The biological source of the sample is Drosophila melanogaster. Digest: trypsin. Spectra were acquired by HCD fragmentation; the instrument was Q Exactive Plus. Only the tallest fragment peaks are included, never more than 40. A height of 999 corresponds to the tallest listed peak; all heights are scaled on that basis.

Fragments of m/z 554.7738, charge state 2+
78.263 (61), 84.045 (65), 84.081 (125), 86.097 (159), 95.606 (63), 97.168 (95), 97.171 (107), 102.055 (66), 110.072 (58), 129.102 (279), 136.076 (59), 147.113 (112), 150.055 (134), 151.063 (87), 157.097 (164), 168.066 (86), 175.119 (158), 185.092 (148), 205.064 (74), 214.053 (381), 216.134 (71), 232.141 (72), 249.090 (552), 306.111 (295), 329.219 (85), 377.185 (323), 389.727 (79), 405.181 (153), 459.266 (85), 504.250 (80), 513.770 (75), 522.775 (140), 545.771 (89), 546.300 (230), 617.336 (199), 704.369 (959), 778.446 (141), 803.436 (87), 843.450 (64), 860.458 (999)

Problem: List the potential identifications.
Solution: TM(ox)GVSASGGIGR - confident, 99%

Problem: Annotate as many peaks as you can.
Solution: 86.097 Imm-L/I | 129.102 GV-CO internal | 157.097 GV internal | 175.119 y1 | 185.092 b2-CH4SO | 205.064 M(ox)G internal | 232.141 y2 | 249.090 b2 | 306.111 b3 | 377.185 a4 | 405.181 b4 | 459.266 y5 | 504.250 y11^2+ | 522.775 prec-CH4SO^2+ | 545.771 prec-H2O^2+ | 546.300 y6 | 617.336 y7 | 704.369 y8 | 803.436 y9 | 860.458 y10

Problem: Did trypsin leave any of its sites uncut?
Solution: There are none.

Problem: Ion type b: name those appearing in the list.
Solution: b2, b3 and b4.

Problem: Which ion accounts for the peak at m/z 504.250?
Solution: m/z 504.250 is due to y11^2+, that is, the last 11 residues (MGVSASGGIGR), charge 2+.

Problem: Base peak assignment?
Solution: m/z 860.458 is labelled y10, which refers to the last 10 residues (GVSASGGIGR), charge 1+.